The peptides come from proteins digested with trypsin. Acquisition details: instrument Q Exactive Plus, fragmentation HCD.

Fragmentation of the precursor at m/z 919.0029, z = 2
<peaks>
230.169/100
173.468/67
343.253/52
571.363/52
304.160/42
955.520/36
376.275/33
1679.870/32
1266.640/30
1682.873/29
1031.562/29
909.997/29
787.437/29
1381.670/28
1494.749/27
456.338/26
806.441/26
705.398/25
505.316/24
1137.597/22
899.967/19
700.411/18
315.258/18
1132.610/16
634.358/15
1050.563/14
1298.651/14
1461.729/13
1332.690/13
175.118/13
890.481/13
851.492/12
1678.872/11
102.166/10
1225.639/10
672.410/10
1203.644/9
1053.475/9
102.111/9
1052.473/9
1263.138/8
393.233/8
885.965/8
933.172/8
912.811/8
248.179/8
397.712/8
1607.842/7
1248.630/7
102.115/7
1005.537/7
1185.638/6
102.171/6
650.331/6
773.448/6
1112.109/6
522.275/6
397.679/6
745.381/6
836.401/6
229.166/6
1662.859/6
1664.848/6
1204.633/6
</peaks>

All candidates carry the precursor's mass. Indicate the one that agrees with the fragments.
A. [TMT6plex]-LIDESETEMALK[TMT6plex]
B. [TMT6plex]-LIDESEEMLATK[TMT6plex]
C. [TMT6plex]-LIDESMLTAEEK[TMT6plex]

[TMT6plex]-LIDESMLTAEEK[TMT6plex], listed as C. The b and y ion matches total 12 for A, 12 for B and 20 for C.

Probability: 99%
Identified fragments: 230.17 (whole tag); 343.25 (b1); 571.36 (b3); 376.28 (y1); 1266.64 (y9); 1031.56 (b7); 910.00 (p-H2O 2+); 787.44 (b5); 1381.67 (y10); 1494.75 (y11); 456.34 (b2); 806.44 (y5); 705.40 (y4); 505.32 (y2); 1137.60 (y8); 700.41 (b4); 315.26 (a1); 1132.61 (b8); 634.36 (y3); 1050.56 (y7); 1461.73 (b11); 1332.69 (b10); 672.41 (a4); 1203.64 (b9); 1248.63 (y9-H2O); 1185.64 (b9-H2O)
Probably mixed in: [TMT6plex]-YEQGETDEFLK[TMT6plex]PIIVGGDER (3+), giving 175.12 (y1); 304.16 (y2); 522.28 (b2); 650.33 (b3); 745.38 (y7); 836.40 (b5); 955.52 (y9); 1052.47 (b7)